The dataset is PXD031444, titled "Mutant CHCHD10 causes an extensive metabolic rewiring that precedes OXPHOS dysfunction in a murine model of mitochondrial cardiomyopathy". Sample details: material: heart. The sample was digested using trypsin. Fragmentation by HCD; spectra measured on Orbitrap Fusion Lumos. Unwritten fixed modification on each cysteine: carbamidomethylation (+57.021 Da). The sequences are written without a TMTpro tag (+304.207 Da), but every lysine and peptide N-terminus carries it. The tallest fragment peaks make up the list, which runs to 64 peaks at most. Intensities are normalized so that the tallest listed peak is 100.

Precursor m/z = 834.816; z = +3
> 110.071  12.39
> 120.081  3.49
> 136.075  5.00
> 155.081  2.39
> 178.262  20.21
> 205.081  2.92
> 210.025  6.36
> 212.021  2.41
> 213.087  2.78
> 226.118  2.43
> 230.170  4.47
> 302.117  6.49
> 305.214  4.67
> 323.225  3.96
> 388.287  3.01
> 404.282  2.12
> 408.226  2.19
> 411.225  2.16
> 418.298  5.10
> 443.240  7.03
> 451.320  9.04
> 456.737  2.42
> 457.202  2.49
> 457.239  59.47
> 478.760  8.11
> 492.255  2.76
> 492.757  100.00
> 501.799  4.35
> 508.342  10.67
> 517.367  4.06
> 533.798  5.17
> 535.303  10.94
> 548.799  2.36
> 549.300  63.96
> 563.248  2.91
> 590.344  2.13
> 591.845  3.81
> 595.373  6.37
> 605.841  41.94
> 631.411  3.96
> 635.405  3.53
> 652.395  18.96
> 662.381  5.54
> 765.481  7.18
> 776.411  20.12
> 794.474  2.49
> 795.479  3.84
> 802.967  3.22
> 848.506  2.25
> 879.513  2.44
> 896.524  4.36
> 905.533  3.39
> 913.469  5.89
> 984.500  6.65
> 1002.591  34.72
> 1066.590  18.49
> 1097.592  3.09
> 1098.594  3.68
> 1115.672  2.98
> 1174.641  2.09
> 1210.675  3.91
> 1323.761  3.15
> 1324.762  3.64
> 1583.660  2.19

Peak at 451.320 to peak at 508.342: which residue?
The distance between the peaks is 57.022, which fits the residue mass of glycine (G), 57.021.

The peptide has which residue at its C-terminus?
Lysine (K).

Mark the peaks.
451.320 y_1 +K, 508.342 y_2 +G, 595.373 y_3 +S, 652.395 y_4 +G, 765.481 y_5 +L, 1066.590 y_8 +PGM(ox), 533.798 y_8 2+, 795.479 y_13 2+, 404.282 b_1 +V, 590.344 b_3 +GE, 776.411 b_5 +GE, 913.469 b_6 +H, 457.239 b_6 2+, 984.500 b_7 +A, 492.757 b_7 2+, 1097.592 b_8 +I, 549.300 b_8 2+, 1210.675 b_9 +L, 605.841 b_9 2+, 1323.761 b_10 +L, 662.381 b_10 2+, 905.533 y_7-CH4SO, 1002.591 y_8-CH4SO, 501.799 y_8-CH4SO 2+, 1115.672 y_9-CH4SO, 155.081 int PG, 302.117 int PGM(ox), 110.071 Imm-H, 305.214 intact tag, 1098.594 b_8 isotope, 1324.762 b_10 isotope

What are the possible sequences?
VGEGEHAILLLPGM(ox)LGSGK
How sure: 0.95
Other possibilities: n/a

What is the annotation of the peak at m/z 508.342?
m/z 508.342 is y_2: the last 2 residues (GK), charge 1+.

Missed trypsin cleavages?
No missed cleavages.

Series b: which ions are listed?
b1, b3, b5, b6, b7, b8, b9 and b10.